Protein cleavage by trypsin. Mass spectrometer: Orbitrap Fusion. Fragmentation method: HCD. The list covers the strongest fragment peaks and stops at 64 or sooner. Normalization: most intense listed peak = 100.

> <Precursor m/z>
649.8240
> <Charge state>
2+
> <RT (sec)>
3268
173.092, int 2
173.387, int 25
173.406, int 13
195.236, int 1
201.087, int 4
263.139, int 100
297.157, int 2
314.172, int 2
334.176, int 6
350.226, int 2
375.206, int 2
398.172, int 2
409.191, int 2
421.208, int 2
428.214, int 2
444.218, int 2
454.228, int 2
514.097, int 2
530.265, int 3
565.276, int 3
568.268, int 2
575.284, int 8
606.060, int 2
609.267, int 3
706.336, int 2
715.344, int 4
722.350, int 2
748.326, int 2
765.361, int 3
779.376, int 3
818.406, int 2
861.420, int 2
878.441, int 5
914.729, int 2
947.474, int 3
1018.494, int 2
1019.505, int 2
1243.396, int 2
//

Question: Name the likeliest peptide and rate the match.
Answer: AEINFFGVSAPF
Confidence: near certain

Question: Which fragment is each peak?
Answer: 263.139: y2, 575.284: b5, 334.176: y3, 878.441: b8, 201.087: b2, 779.376: b7, 861.420: b8-NH3, 428.214: b4, 722.350: b6, 375.206: internal-INF, 173.092: a2, 314.172: b3, 1019.505: b10-H2O isotope, 1018.494: b10-H2O, 421.208: y4

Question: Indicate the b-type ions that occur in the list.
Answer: b2, b3, b4, b5, b6, b7 and b8.